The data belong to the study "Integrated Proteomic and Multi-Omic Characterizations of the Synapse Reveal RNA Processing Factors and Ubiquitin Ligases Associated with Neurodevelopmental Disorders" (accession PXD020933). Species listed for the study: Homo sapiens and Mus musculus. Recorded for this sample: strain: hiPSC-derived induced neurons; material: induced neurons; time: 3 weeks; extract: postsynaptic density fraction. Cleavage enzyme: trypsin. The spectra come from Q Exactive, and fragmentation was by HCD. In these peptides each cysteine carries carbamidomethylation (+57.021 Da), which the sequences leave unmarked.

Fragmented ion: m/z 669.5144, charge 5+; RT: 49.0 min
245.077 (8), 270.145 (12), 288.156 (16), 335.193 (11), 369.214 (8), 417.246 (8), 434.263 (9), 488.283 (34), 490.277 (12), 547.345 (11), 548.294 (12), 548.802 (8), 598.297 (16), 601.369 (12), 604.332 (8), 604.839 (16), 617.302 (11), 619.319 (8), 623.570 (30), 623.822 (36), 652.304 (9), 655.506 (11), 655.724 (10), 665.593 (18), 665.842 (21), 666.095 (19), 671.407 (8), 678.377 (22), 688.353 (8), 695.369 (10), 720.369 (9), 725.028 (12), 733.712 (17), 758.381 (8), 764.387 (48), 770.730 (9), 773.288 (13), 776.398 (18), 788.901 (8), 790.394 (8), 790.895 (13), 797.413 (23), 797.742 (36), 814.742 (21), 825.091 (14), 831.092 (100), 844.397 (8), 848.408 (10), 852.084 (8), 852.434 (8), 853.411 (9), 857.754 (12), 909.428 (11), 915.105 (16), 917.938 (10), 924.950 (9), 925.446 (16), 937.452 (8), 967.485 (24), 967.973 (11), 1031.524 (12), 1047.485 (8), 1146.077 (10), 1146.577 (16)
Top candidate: APESDTGDEDQDQERDTVFLKDNHLAIER
Posterior probability: 85%
Formula: C138H215N41O56
Theoretical neutral mass: 3342.5236 Da
Matched intensity: 20%
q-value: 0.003
Protein: Band 4.1-like protein 1 (EPB41L1, Q9H4G0)
Residues: 575-603
Species: Homo sapiens
Precursor neutral mass: 3342.536 Da
Fragment ions: 488.28: y4, 678.38: y11^2, 814.74: y20^3, 776.40: y19^3, 733.71: y18^3, 604.84: y10^2, 915.11: y23^3, 857.75: y21^3, 270.15: a3, 601.37: y5, 695.37: y17^3, 417.25: y3
Likely co-fragmented peptide: SVTVTQKVEEHEETFEEKLVSTK, 4+, precursor 670.09. Ions: 288.16: b3, 335.19: y3, 434.26: y4, 547.35: y5